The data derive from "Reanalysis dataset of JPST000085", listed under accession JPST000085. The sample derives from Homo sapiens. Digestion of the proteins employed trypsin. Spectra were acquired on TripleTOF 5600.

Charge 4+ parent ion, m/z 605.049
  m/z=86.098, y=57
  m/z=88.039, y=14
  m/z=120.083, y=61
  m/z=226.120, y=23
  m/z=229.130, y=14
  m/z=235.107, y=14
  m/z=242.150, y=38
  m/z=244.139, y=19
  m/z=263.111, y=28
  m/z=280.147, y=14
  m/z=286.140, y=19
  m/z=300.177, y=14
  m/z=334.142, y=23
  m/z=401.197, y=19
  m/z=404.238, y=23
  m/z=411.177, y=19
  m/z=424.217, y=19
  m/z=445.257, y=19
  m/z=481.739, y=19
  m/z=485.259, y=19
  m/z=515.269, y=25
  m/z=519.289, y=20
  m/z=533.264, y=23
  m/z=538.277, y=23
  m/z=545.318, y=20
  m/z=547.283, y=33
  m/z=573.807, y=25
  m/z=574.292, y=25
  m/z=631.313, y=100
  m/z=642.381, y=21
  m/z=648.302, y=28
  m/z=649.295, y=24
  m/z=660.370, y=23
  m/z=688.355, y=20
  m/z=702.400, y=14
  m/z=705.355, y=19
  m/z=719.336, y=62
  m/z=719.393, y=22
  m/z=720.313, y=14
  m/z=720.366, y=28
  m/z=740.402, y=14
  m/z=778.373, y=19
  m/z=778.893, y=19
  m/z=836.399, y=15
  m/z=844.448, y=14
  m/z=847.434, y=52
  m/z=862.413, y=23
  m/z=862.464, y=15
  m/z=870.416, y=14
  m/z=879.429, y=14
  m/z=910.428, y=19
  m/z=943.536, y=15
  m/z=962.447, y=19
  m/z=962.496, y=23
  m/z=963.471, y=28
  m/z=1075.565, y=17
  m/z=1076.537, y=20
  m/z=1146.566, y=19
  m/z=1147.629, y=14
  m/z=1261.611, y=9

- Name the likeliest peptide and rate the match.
  IQFGTLSDFFDALDKADETQR [secure, 99%]

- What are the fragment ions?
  [(533.26, "y4"), (648.30, "y5"), (719.34, "y6"), (847.43, "y7"), (424.22, "y7^2"), (962.45, "y8"), (481.74, "y8^2"), (538.28, "y9^2"), (1146.57, "y10"), (1261.61, "y11"), (631.31, "y11^2"), (778.37, "y13^2"), (242.15, "b2"), (547.28, "b5"), (660.37, "b6"), (519.29, "a5"), (334.14, "internal FDA"), (86.10, "imm L/I"), (88.04, "imm D"), (120.08, "imm F")]

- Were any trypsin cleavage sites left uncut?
  1, namely after K15.